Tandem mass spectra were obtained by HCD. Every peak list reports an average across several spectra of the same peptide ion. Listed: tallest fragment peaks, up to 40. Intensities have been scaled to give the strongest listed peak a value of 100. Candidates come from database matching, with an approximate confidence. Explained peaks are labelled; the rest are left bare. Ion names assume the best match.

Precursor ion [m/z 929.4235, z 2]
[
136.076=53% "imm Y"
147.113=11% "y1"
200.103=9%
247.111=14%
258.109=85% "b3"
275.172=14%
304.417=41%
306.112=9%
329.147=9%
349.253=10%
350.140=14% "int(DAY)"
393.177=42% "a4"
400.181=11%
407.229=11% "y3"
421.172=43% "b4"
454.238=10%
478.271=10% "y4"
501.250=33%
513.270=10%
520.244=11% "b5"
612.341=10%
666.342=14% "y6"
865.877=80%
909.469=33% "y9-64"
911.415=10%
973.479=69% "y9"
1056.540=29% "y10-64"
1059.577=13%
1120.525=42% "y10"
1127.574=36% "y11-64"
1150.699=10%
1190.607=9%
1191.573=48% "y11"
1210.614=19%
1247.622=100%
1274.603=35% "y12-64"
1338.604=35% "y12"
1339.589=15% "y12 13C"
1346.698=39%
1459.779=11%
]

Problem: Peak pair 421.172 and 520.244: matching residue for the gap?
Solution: The spacing of 99.072 matches valine (V), whose residue mass is 99.068.

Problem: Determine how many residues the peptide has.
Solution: Its length is 17 residues.

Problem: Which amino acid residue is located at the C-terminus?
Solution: Lysine, i.e. K.

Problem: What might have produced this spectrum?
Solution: {"ADAYVM[+15.9949]AFGSYSTAM[+15.9949]LK": "99%"}

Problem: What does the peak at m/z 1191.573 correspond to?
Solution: The m/z 1191.573 peak is y11, meaning the last 11 residues (AFGSYSTAMLK), charge 1+.

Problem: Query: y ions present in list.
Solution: y1, y3, y4, y6, y9, y10, y11 and y12.